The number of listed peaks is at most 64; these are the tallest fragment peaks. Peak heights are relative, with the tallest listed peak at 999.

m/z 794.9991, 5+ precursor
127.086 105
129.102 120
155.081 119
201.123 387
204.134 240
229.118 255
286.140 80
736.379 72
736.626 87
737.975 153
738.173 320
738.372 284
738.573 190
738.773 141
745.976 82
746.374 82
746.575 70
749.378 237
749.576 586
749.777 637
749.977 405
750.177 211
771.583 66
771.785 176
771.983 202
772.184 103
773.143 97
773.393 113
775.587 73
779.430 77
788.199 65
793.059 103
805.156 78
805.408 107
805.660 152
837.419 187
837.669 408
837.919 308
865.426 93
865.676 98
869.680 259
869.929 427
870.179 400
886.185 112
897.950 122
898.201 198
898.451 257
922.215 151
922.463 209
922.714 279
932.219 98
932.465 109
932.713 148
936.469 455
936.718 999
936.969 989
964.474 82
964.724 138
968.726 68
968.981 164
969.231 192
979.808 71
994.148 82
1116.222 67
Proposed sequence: VEGPLEEQFHTGRLLAC(+57.02)VASRPGQC(+57.02)GRADGYILEGK
Chance of being right: 60%
Next best: something unlisted (prob. 40%)
Measured neutral mass: 3969.959 Da
Peak labels: y1-H2O = 129.102; a2 = 201.123; y2 = 204.134; b2 = 229.118; b3 = 286.140; y33^5 = 737.975; y33^5 iso1 = 738.173; y33^5 iso2 = 738.372; y33^5 iso3 = 738.573; y34^5 = 749.378; y34^5 iso1 = 749.576; y34^5 iso2 = 749.777; y34^5 iso3 = 749.977; y7 = 779.430; y17++ = 932.465; y30+++ = 1116.222

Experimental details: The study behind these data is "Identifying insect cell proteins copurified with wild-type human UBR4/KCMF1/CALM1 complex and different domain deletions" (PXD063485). The sample analysed here came from Trichoplusia ni. Sample conditions: strain: High Five cells; material: purified recombinant human UBR4/KCMF1/CALM1 complex with copurified insect proteins; extract: HisTrap affinity and size-exclusion purification. Protease for the digest: trypsin. The measurements used Orbitrap Exploris 480 as the mass spectrometer and HCD for fragmentation.